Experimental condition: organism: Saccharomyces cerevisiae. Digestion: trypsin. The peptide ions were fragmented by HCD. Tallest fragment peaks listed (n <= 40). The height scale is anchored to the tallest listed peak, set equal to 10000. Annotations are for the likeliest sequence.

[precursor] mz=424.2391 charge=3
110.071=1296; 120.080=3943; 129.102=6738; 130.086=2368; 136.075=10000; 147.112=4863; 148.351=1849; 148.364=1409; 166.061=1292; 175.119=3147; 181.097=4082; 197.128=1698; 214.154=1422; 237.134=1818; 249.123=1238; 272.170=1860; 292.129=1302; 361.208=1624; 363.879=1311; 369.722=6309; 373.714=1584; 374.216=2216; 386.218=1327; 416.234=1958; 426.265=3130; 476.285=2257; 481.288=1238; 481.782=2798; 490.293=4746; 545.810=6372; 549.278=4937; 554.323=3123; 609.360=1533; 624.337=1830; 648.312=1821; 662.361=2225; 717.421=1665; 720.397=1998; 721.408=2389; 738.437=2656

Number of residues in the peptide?
10 residues.

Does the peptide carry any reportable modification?
No, none.

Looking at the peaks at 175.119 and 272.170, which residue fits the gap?
The gap comes to 97.051. The residue that fits is proline (P), residue mass 97.053.

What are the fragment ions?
{"y1": 175.12, "y2": 272.17, "y6": 738.44, "y6 2+": 369.72, "y7 2+": 426.27, "y8 2+": 490.29, "y9 2+": 554.32, "b2": 292.13, "y6-NH3": 721.41, "y6-NH3 2+": 361.21, "y8-NH3 2+": 481.78, "y9-NH3 2+": 545.81, "internal-PV": 197.13, "imm Y": 136.08}

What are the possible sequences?
YQQLPVNRPR (99%)

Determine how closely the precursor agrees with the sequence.
The calculated value is m/z 424.2387, and the resulting error is +1.0 ppm.